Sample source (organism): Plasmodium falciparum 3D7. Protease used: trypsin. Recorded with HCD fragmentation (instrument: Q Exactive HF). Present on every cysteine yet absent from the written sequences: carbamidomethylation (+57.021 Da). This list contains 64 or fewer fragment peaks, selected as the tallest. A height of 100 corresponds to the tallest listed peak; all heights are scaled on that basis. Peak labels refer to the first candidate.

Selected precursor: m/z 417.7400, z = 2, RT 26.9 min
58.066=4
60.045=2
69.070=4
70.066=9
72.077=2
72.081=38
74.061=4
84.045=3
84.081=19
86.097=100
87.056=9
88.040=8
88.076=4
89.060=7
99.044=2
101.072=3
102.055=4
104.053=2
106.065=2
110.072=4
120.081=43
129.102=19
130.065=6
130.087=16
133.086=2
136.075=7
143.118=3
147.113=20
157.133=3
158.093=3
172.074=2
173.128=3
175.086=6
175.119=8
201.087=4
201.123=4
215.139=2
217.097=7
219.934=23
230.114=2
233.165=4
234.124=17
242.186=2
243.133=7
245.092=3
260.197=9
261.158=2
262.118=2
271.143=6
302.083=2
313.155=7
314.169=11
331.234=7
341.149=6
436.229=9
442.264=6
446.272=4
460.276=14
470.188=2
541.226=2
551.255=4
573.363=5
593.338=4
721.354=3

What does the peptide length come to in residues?
A total of 7 residues.

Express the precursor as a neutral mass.
M = (m/z − 1.00728) × 2 = 833.465 Da.

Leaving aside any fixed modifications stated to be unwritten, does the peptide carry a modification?
None to report.

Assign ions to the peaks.
147.11 = y1 +K, 260.20 = y2 +L, 331.23 = y3 +A, 460.28 = y4 +E, 573.36 = y5 +I, 262.12 = b2 +NF, 129.10 = y1-H2O, 130.09 = y1-NH3, 242.19 = y2-H2O, 442.26 = y4-H2O, 245.09 = b2-NH3, 87.06 = a1, 234.12 = a2, 201.09 = internal-EA, 215.14 = internal-IE-CO, 233.17 = internal-FI-CO, 243.13 = internal-IE, 261.16 = internal-FI, 314.17 = internal-IEA, 84.05 = E-H2O immonium, 84.08 = K-NH3 immonium, 86.10 = L/I immonium, 102.06 = E immonium, 120.08 = F immonium

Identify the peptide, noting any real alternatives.
NFIEALK - 95%

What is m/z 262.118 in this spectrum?
That's b2 at m/z 262.118, in other words the first 2 residues (NF), charge 1+.